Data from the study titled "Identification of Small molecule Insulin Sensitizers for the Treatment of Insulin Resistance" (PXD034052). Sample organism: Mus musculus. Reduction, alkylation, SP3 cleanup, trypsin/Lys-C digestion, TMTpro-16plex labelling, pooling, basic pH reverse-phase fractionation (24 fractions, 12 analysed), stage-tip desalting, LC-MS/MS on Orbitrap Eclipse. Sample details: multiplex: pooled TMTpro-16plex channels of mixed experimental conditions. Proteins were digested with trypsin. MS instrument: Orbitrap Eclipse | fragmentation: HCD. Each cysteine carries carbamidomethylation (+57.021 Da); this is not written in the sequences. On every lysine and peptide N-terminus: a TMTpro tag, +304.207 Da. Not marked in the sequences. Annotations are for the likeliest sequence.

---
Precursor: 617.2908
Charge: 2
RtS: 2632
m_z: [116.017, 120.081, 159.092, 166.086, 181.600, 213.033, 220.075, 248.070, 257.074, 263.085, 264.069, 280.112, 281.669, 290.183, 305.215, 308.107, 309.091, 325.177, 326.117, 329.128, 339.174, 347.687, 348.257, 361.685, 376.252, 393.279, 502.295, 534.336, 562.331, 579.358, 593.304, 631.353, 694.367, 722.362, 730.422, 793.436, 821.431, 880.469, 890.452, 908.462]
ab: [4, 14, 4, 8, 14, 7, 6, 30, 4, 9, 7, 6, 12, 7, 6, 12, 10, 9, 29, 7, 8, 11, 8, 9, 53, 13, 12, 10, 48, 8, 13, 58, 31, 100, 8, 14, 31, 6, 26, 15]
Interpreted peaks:
166.086	y1 +F
326.117	y2 +C
376.252	b1 +A
562.331	b2 +W
722.362	b3 +C
821.431	b4 +V
908.462	b5 +S
308.107	y2-H2O
890.452	b5-H2O
348.257	a1
534.336	a2
694.367	a3
793.436	a4
880.469	a5
220.075	internal SC-CO
248.070	internal SC
120.081	imm. F
159.092	imm. W
305.215	whole tag
Best candidate: AWCVSCF
Assignment confidence: 0.99
Modified residues: only the fixed ones
Elemental formula: C49[13C]7H81N11[15N]2O14S2
Theoretical neutral mass: 1232.5643 Da
Bonds covered: 6 of 6
Source protein: LIM and senescent cell antigen-like-containing domain protein 1 (Lims1, Q99JW4)
Residues: 270-276
Species: Mus musculus
Observed mass: 1232.567 Da
Cleavage: one end was not made by the enzyme